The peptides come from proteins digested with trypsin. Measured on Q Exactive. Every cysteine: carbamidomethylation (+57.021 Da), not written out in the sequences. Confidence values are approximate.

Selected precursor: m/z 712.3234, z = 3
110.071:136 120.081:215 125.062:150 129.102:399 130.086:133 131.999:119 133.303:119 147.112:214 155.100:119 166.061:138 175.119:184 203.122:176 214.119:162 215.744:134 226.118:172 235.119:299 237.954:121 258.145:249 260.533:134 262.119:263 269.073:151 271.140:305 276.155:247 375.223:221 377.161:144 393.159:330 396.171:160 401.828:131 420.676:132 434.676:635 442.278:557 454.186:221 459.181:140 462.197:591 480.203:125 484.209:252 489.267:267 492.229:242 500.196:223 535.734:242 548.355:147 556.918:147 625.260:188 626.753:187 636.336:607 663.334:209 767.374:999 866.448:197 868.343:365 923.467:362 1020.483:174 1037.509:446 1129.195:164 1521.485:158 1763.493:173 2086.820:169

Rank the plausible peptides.
DDKHEQDMVNGVMFNVEK (99%)

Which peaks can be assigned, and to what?
y(6): 767.374
b(7)++: 434.676
y(5): 636.336
y(9): 1037.509
y(1)-H2O: 129.102
b(7): 868.343
y(8): 923.467
MFN internal: 393.159
VNG internal: 271.140
y(4): 489.267
FN internal: 262.119
y(2)-H2O: 258.145
y(2): 276.155
VMFN internal: 492.229
b(8)++: 500.196
y(3): 375.223
imm F: 120.081
y(1): 147.112
y(7): 866.448
b(5): 625.260
b(11)-NH3++: 626.753
y(9)-NH3: 1020.483
VN internal: 214.119
b(6)++: 377.161
imm H: 110.071
y(1)-NH3: 130.086

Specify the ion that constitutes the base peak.
Assignment for m/z 767.374: y(6), i.e. the last 6 residues (MFNVEK), charge 1+.